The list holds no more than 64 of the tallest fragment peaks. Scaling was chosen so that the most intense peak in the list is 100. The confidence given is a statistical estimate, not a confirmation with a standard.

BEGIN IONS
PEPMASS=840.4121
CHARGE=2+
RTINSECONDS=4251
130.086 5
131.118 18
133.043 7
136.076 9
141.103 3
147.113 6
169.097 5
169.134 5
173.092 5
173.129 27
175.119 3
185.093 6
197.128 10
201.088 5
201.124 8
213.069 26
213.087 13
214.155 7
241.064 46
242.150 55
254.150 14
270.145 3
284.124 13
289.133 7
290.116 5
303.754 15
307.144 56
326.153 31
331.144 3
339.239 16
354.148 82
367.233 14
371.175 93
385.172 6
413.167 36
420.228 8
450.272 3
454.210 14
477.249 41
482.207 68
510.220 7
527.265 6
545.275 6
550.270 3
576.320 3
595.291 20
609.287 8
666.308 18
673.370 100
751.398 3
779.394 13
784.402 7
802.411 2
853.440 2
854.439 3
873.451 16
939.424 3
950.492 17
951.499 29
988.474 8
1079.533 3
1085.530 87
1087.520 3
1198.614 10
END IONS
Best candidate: C[Pyro-carbamidomethyl]PLQLPDAEPVGIC[Carbamidomethyl]K
Probability correct: 75%
Not ruled out: nothing close
Precursor neutral mass: 1678.810 Da
Peak labels: [(673.370, "y6"), (1085.530, "y10"), (354.148, "b3"), (482.207, "b4"), (307.144, "y2"), (242.150, "internal-LQ"), (241.064, "b2"), (477.249, "y4"), (413.167, "internal-PDAE"), (326.153, "a3"), (213.069, "a2"), (595.291, "b5"), (873.451, "y8"), (454.210, "a4"), (254.150, "internal-PVG"), (367.233, "internal-PVGI"), (284.124, "internal-PDA"), (213.087, "internal-PD"), (197.128, "internal-PV"), (1198.614, "y11"), (420.228, "y3"), (988.474, "y9"), (609.287, "internal-PDAEPV"), (510.220, "internal-PDAEP"), (289.133, "y2-H2O"), (214.155, "internal-LQ-CO"), (133.043, "imm C(cam)"), (784.402, "y7-H2O"), (527.265, "internal-PVGIC[Carbamidomethyl]"), (147.113, "y1"), (185.093, "internal-PD-CO"), (169.134, "internal-PV-CO"), (201.088, "internal-AE"), (173.092, "internal-AE-CO"), (290.116, "y2-NH3"), (130.086, "y1-NH3"), (576.320, "y5"), (331.144, "internal-GIC[Carbamidomethyl]"), (802.411, "y7")]

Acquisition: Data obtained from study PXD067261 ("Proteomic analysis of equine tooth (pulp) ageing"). Derived from Equus caballus. Sample conditions: material: dental pulp of cheek tooth; extract: guanidine hydrochloride extract. Enzyme: trypsin. Acquisition instrument: Q Exactive HF.